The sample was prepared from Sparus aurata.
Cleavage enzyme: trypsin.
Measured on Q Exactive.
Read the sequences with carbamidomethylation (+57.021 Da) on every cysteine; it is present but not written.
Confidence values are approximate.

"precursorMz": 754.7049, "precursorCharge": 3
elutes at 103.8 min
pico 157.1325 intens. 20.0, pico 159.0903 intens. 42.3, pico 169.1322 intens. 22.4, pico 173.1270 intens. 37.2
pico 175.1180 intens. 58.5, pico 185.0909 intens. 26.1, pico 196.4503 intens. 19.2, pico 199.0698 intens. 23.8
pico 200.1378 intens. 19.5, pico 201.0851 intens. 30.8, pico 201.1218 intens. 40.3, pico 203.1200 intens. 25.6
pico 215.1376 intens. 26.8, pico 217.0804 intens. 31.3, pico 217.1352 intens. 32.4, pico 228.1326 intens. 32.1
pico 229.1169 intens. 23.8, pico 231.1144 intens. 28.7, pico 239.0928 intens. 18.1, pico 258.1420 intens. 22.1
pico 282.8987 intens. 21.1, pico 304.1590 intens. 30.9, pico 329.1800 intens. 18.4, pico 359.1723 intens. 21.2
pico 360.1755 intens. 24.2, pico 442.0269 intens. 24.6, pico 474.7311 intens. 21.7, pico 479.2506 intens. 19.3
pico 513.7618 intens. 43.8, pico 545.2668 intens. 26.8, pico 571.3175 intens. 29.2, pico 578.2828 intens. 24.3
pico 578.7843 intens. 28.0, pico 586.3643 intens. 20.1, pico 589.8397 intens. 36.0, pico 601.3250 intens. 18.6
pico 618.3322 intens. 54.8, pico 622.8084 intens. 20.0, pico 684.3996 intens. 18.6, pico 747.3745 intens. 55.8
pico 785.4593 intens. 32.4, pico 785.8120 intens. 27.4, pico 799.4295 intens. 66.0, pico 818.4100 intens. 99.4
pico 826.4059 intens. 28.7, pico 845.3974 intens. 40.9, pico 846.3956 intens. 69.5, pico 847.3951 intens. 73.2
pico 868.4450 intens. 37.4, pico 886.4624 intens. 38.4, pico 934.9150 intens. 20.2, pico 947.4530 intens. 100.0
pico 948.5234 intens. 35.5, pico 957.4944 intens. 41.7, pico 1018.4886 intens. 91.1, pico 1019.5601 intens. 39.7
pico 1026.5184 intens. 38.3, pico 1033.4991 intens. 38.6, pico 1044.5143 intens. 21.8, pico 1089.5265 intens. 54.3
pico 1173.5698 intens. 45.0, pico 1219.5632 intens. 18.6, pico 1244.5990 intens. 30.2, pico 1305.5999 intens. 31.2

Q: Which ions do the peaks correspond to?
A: 618.3322 = y4; 747.3745 = y5; 818.4100 = y6; 947.4530 = y7; 1018.4886 = y8; 1089.5265 = y9; 545.2668 = y9^2+; 1305.5999 = y11; 846.3956 = y15^2+; 571.3175 = b5; 684.3996 = b6; 799.4295 = b7; 886.4624 = b8; 957.4944 = b9; 479.2506 = b9^2+; 1173.5698 = b11; 1244.5990 = b12; 622.8084 = b12^2+; 258.1420 = y2-H2O; 868.4450 = b8-H2O; 1026.5184 = b10-H2O; 513.7618 = b10-H2O^2+; 578.2828 = b11-H2O^2+; 199.0698 = internal-SE-H2O; 201.0851 = internal-EA; 201.1218 = internal-LD-CO; 217.0804 = internal-SE; 229.1169 = internal-LD; 159.0903 = immonium W; 578.7843 = b11-H2O^2+ M+1

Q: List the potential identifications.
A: TRLEALDSASEAAEAEWREK
Reliability: 99%
Alternative assignments: n/a

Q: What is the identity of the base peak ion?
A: The ion observed at m/z 947.4530 is y7. It represents the last 7 residues (EAEWREK), charge 1+.